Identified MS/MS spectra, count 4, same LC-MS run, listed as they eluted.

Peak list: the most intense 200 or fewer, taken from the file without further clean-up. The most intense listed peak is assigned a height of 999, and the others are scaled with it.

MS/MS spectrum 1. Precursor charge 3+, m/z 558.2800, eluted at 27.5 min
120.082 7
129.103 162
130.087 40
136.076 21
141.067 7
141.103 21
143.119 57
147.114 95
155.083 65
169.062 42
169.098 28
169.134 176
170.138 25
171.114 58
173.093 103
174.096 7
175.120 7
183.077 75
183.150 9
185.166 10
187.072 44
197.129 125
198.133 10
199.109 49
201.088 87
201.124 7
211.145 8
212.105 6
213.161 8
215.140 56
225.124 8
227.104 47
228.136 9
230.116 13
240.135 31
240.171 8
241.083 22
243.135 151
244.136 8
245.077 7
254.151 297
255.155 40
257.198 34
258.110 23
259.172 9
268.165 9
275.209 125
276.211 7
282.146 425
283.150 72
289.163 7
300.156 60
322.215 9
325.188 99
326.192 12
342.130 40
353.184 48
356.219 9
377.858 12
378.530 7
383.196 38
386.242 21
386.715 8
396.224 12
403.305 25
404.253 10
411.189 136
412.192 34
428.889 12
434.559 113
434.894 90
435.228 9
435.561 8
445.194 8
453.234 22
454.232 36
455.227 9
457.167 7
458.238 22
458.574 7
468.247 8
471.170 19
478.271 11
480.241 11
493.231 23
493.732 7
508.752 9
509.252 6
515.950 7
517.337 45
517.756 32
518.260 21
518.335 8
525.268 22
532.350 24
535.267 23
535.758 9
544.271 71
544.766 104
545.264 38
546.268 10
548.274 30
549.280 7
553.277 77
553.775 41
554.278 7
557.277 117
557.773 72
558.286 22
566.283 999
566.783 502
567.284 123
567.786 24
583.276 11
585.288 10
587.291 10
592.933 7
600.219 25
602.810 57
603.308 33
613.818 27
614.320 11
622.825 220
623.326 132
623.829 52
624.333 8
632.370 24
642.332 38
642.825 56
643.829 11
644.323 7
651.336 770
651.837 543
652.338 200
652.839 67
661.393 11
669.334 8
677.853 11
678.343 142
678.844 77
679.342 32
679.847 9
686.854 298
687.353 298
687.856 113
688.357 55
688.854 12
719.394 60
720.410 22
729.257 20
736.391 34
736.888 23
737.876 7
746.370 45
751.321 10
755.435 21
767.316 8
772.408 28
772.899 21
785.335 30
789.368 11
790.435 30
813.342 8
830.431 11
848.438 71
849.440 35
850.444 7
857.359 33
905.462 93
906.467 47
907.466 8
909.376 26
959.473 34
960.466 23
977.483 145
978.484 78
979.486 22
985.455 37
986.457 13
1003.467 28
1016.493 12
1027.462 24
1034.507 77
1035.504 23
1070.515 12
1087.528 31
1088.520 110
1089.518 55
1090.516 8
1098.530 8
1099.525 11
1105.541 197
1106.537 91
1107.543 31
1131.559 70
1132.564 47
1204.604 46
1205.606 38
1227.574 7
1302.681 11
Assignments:
y1 147.11
y2 275.21
y3 404.25
y4 517.34
y4^2 259.17
y5 632.37
y6 719.39
y7 848.44
y8 977.48
y9 1105.54
y9^2 553.28
y10 1204.60
y10^2 602.81
y11^2 651.34
y12^2 686.85
y12^3 458.24
y13^2 736.39
b2 201.09
b3 300.16
b5 468.25
y1-18 129.10
y1-17 130.09
y2-18 257.20
y3-18 386.24
y7-18 830.43
y8-18 959.47
y8-18^2 480.24
y9-18 1087.53
y9-17 1088.52
y9-18^2 544.27
y9-17^2 544.77
y11-18^2 642.33
y11-17^2 642.83
y12-18^2 677.85
b2-18 183.08
b3-18 282.15
b4-18 353.18
b7-17 678.34
a2 173.09
int(AP-28) 141.10
int(AV-28) 143.12
int(AP) 169.10
int(PV-28) 169.13
int(AV) 171.11
int(PV) 197.13
int(LE-28) 215.14
int(LE-18) 225.12
int(VQ) 228.14
int(QE-28) 230.12
int(LE) 243.14
int(QE) 258.11
int(VAP) 268.17
int(PVQ) 325.19
int(APVQ) 396.22
int(ESDL) 445.19
int(PVQE) 454.23
int(PVQEE) 583.28
int(PV-28)+i 170.14
a2+i 174.10
int(PV)+i 198.13
int(LE)+i 244.14
y2+i 276.21
b3-18+i 283.15
int(PVQ)+i 326.19
y12^3+i 458.57
y9-17^2+i 545.26
y9^2+i 553.78
y9^2+2i 554.28
y10^2+i 603.31
y11^2+i 651.84
y11^2+2i 652.34
y11^2+3i 652.84
b7-17+i 679.34
y12^2+i 687.35
y12^2+2i 687.86
y12^2+3i 688.36
y13^2+i 736.89
y7+i 849.44
y7+2i 850.44
y8+i 978.48
y8+2i 979.49
y9-17+i 1089.52
y9-17+2i 1090.52
y9+i 1106.54
y9+2i 1107.54
y10+i 1205.61
Rank 1: EAVAPVQEESDLEKK isolated at M+1 (prob. 0.90)
Modifications: none

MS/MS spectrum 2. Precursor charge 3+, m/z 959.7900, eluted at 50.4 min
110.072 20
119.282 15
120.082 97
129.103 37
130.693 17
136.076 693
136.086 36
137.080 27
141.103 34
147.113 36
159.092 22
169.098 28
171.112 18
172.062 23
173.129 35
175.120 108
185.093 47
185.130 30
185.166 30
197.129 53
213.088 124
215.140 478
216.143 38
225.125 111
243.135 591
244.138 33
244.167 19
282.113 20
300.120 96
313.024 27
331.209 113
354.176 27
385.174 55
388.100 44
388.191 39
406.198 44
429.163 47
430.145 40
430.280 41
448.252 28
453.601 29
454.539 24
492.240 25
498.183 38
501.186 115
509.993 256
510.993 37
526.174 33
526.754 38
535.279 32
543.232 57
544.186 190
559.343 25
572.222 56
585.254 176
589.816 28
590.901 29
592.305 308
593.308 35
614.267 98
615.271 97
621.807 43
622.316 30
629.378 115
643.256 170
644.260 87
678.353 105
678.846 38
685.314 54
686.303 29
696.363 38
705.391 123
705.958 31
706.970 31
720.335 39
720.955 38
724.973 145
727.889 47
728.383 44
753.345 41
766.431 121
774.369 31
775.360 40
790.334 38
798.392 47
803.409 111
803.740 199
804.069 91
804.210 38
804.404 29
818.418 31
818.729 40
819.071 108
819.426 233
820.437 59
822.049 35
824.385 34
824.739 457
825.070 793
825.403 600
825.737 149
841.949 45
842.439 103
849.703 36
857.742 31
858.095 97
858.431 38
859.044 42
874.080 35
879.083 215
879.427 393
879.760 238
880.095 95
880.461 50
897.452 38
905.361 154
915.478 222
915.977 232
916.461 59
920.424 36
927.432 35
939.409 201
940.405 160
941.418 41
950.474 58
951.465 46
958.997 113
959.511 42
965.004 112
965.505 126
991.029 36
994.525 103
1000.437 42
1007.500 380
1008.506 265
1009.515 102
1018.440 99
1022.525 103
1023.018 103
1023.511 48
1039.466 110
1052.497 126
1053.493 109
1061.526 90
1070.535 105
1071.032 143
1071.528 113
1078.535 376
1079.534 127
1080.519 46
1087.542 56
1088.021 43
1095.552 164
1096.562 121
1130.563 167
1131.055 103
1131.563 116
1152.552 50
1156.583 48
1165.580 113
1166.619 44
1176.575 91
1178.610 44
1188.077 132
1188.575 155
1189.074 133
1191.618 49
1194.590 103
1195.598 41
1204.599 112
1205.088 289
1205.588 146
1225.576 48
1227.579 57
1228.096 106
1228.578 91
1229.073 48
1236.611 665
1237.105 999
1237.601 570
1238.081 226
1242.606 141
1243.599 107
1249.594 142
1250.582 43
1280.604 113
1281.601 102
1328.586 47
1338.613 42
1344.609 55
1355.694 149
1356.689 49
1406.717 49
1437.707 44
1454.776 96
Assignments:
y1 175.12
y3 331.21
y4 430.28
y6 629.38
y7 766.43
y9 994.53
y11 1242.61
y11^2 621.81
y12 1355.69
y12^2 678.35
y13 1454.78
y13^2 727.89
y15^2 841.95
y16^2 915.48
y17^2 965.00
y18^2 1022.53
y20^2 1130.56
y21^2 1188.08
y22^2 1236.61
y22^3 824.74
b2 243.14
b3 406.20
y10-17 1078.54
y11-64 1178.61
y11-17 1225.58
y22-64^2 1204.60
y22-18^2 1227.58
y22-17^2 1228.10
b2-18 225.13
b3-18 388.19
a2 215.14
int(PDS) 300.12
int(PDSE) 429.16
imm H 110.07
imm F 120.08
imm Y 136.08
imm Y+i 137.08
a2+i 216.14
b2+i 244.14
y22^3+i 825.07
y22^3+2i 825.40
y22^3+3i 825.74
y16^2+i 915.98
y17^2+i 965.51
y18^2+i 1023.02
y18^2+2i 1023.51
y10-17+i 1079.53
y21^2+i 1188.58
y21^2+2i 1189.07
y22^2+i 1237.11
y22^2+2i 1237.60
y11+i 1243.60
y12+i 1356.69
Rank 1: ELYPDSEDVFDIVLM(ox)TNNHAQVGVR (prob. 0.90)
Modifications: oxidation on M15

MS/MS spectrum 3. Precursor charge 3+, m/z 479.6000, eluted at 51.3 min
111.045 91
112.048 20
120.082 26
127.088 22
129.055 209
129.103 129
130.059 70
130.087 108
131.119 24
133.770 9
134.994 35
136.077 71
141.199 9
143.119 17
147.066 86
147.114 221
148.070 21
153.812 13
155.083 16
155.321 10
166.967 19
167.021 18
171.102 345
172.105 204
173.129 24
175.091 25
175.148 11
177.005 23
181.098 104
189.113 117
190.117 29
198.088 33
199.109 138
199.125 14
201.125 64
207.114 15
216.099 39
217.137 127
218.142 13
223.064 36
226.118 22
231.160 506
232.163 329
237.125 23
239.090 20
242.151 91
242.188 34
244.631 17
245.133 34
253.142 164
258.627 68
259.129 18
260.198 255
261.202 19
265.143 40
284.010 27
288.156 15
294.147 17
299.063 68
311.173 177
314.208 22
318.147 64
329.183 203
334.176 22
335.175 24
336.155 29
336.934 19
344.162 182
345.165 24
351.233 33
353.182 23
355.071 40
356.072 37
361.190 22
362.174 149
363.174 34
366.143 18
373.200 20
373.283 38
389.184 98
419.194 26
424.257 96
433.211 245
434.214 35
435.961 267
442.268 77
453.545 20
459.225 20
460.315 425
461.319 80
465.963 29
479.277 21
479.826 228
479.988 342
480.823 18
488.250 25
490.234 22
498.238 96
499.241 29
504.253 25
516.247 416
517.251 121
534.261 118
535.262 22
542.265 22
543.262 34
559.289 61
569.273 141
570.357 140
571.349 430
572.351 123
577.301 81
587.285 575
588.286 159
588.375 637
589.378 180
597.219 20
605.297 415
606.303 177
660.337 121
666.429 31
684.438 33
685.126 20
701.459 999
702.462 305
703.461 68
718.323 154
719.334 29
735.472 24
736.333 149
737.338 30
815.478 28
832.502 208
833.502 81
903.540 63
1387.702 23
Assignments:
y1 147.11
y2 260.20
y3 373.28
y4 460.32
y5 588.38
y6 701.46
y6^2 351.23
y7 832.50
y8 903.54
b2 199.11
b3 362.17
b4 433.21
b5 534.26
b6 605.30
b7 736.33
y1-18 129.10
y1-17 130.09
y2-18 242.19
y5-17 571.35
y6-17 684.44
y7-17 815.48
b2-18 181.10
b3-18 344.16
b5-18 516.25
b6-18 587.29
b7-18 718.32
a3 334.18
a6 577.30
int(SL-28) 173.13
int(QS-18) 198.09
int(SL) 201.13
int(QS) 216.10
int(ML-28) 217.14
int(LQ) 242.15
int(ML) 245.13
int(LQS-18) 311.17
int(SLL) 314.21
int(TYA-18) 318.15
int(LQS) 329.18
int(TYA) 336.16
int(LQSL) 442.27
imm Y 136.08
int(ML-28)+i 218.14
y2+i 261.20
b3-18+i 345.17
b3+i 363.17
b4+i 434.21
y4+i 461.32
b5-18+i 517.25
b5+i 535.26
y5-17+i 572.35
b6-18+i 588.29
y5+i 589.38
b6+i 606.30
y6+i 702.46
y6+2i 703.46
b7+i 737.34
y7+i 833.50
Rank 1: PTYATAMLQSLLK (prob. 0.99)
Modifications: none

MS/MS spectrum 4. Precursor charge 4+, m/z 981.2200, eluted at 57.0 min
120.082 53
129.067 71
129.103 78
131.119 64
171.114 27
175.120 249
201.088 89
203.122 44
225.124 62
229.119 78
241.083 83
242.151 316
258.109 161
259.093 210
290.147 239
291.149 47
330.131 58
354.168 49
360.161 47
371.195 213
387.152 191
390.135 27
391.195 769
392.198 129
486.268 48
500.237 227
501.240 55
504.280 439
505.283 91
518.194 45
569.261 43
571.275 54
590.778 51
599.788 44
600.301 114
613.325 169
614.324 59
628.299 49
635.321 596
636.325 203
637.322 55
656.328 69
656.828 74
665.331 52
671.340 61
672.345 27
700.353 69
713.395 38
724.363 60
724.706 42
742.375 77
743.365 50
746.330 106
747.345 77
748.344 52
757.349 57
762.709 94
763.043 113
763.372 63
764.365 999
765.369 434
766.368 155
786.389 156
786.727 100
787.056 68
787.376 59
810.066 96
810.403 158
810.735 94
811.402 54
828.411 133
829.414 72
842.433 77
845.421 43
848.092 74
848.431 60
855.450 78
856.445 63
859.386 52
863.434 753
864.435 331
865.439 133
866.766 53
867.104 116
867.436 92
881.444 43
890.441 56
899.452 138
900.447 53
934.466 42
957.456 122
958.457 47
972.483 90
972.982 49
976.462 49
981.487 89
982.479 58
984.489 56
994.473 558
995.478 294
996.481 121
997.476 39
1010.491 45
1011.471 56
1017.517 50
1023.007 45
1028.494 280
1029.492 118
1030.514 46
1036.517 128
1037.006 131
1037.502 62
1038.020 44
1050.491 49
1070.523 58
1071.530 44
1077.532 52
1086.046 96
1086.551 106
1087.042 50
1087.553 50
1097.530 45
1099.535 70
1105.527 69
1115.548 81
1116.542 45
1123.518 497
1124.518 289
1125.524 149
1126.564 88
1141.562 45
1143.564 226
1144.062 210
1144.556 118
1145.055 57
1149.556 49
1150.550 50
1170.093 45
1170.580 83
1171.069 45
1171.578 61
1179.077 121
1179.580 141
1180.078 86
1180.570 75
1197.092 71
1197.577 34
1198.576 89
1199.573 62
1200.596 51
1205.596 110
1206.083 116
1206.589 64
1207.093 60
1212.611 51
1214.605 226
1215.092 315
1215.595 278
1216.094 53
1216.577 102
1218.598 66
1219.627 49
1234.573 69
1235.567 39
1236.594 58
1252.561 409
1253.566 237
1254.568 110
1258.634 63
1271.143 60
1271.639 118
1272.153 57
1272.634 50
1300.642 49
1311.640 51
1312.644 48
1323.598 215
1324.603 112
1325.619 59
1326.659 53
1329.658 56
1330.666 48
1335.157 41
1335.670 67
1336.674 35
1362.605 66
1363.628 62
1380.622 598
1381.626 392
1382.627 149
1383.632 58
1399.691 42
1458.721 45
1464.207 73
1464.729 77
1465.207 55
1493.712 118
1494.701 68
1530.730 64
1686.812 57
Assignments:
y1 175.12
y2 290.15
y3 391.20
y4 504.28
y5 635.32
y6 764.37
y7 863.43
y8 994.47
y9 1123.52
y10 1252.56
y11 1323.60
y12 1380.62
y13 1493.71
b2 242.15
b3 371.20
b4 500.24
b5 613.33
b6 700.35
b7 828.41
b8 899.45
b9 1028.49
b11 1216.58
b12 1329.66
b15 1686.81
b17^2 972.48
b18^2 1036.52
b19^2 1086.05
b20^2 1143.56
b21^2 1179.08
b22^2 1214.61
b23^2 1271.14
b25^2 1335.16
b26^2 1399.69
b27^2 1464.21
y4-18 486.27
y7-18 845.42
y12-18 1362.61
b2-17 225.12
b3-17 354.17
b7-18 810.40
b8-18 881.44
b9-18 1010.49
b9-17 1011.47
b12-18 1311.64
b19-17^2 1077.53
b22-18^2 1205.60
b22-17^2 1206.08
b25-17^2 1326.66
int(GA) 129.07
int(LG) 171.11
int(AE) 201.09
int(ID) 229.12
int(EE-18) 241.08
int(QE) 258.11
int(EE) 259.09
int(AEE) 330.13
int(EMV) 360.16
int(QEE) 387.15
int(EEM) 390.14
y2+i 291.15
y3+i 392.20
b4+i 501.24
y4+i 505.28
b5+i 614.32
y5+i 636.33
y6+i 765.37
y6+2i 766.37
b7-18+i 811.40
b7+i 829.41
y7+i 864.44
y7+2i 865.44
b17^2+i 972.98
y8+i 995.48
y8+2i 996.48
y8+3i 997.48
b9+i 1029.49
b19^2+i 1086.55
y9+i 1124.52
y9+2i 1125.52
b20^2+i 1144.06
b20^2+2i 1144.56
b20^2+3i 1145.06
b21^2+i 1179.58
b21^2+2i 1180.08
b21^2+3i 1180.57
b22-17^2+i 1206.59
b22-17^2+2i 1207.09
y10+i 1253.57
y10+2i 1254.57
b23^2+i 1271.64
b12-18+i 1312.64
y11+i 1324.60
b12+i 1330.67
b25^2+i 1335.67
y12+i 1381.63
y12+2i 1382.63
y12+3i 1383.63
Rank 1: LQEELSQAESTIDELKEQVDAALGAEEMVEMLTDR isolated at M+1 (prob. 0.90)
Modifications: none

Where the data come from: Taxonomy: Homo sapiens. Digestion: trypsin. Ion dissociation was performed by HCD.